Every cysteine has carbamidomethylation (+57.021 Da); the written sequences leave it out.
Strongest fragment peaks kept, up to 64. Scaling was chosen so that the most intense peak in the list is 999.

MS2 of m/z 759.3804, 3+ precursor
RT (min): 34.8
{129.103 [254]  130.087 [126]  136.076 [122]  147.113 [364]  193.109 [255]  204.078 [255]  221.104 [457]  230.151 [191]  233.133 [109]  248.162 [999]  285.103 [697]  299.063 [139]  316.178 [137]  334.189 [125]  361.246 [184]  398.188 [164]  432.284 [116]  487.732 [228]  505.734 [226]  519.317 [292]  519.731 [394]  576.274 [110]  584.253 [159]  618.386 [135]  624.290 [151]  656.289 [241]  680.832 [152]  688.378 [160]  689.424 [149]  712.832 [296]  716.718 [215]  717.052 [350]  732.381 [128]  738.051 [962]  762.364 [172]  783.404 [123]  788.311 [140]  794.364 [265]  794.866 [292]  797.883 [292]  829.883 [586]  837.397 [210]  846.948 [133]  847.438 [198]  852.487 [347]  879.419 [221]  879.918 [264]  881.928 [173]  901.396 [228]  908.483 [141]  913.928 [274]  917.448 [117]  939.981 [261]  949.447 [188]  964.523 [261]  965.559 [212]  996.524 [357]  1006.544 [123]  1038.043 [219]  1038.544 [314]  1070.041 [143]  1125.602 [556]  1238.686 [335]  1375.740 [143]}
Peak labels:
y1 +K: 147.113
y2 +T: 248.162
y3 +I: 361.246
y4 +A: 432.284
y5 +S: 519.317
y6 +V: 618.386
y7 +A: 689.424
y8 +Y: 852.487
y10 +CI: 1125.602
y11 +L: 1238.686
y12 +H: 1375.740
y12++: 688.378
y15++ +GM[Oxidation]I: 846.948
y17++ +AD: 939.981
y18++ +I: 996.524
y19++ +M[Oxidation]: 1070.041
b2 +HM[Oxidation]: 285.103
b3 +I: 398.188
b5 +AD: 584.253
b7 +GM[Oxidation]: 788.311
b8 +I: 901.396
b9++ +H: 519.731
b10++ +L: 576.274
b11++ +C: 656.289
b12++ +I: 712.832
b13++ +Y: 794.364
b14++ +A: 829.883
b15++ +V: 879.419
y1-H2O: 129.103
y1-NH3: 130.087
y2-H2O: 230.151
y18-CH4SO++: 964.523
y19-CH4SO++: 1038.043
b2-CH4SO: 221.104
b3-CH4SO: 334.189
b8-CH4SO: 837.397
b16-H2O++: 913.928
b17-H2O++: 949.447
prec-CH4SO+++: 738.051
Y immonium: 136.076
b13++ isotope: 794.866
b15++ isotope: 879.918
y19-CH4SO++ isotope: 1038.544
Leading candidate: HM[Oxidation]IADGM[Oxidation]IHLCIYAVSAITK (confidence 0.99)
PTMs: oxidation on M2 and oxidation on M7
Elemental formula: C99H162N26O29S3
Precursor error: +1.3 ppm
Intensity explained: 76%
Organism: Homo sapiens

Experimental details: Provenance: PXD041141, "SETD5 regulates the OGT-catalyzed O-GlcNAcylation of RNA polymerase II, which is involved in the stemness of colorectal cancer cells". The material is from Homo sapiens. Sample details: material: cells; genotype: overexpression of Flag-tagged SETD5 and OGT; treatment: Thiamet-G (OGA inhibitor); extract: anti-FLAG immunoprecipitation, SETD5 gel band in-gel tryptic digest. Digestion was done with trypsin. Mass spectrometer: Orbitrap Fusion Lumos. Fragmentation method: HCD.